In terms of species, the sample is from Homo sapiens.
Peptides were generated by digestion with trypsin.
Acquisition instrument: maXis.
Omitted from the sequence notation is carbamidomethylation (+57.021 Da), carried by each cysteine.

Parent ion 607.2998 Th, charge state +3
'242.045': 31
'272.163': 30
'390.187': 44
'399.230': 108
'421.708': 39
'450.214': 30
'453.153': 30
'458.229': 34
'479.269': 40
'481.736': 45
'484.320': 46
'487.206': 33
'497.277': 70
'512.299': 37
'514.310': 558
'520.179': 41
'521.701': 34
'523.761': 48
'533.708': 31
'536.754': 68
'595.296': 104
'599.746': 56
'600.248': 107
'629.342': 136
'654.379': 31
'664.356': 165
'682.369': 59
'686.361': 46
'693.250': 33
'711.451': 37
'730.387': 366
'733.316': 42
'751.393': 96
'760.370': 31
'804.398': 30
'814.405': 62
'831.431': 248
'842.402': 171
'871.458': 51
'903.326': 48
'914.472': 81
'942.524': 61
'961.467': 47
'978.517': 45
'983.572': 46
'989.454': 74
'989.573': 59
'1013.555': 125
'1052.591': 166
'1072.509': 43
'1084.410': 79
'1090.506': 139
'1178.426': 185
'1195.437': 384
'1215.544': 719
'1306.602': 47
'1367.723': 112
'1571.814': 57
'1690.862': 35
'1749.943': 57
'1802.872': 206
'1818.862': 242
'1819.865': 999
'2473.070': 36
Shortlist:
* ELRPWCFTTDPNKR [near certain]
Mods: only the fixed ones
Calculated mass: 1818.8835 Da
Mass error: -3.3 ppm
Cleavages seen: 8 of 13
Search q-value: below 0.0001
Source protein: Plasminogen (PLG, P00747)
Precursor neutral mass: 1818.878 Da
Ions assigned: {"514.310": "y4", "629.342": "y5", "730.387": "y6", "831.431": "y7", "978.517": "y8", "1690.862": "y13", "399.230": "b3", "682.369": "b5", "842.402": "b6", "421.708": "b6++", "989.454": "b7", "1090.506": "b8", "1306.602": "b10", "497.277": "y4-NH3", "814.405": "y7-NH3", "961.467": "y8-NH3", "479.269": "b4-NH3", "664.356": "b5-H2O", "1072.509": "b8-H2O", "536.754": "b8-H2O++", "654.379": "a5"}
Further peaks fit a co-eluting peptide: TVAACNLPIVR, charge 2, m/z 607.34; its peaks: b3 272.163, y6 711.451, y8 942.524, y9 1013.555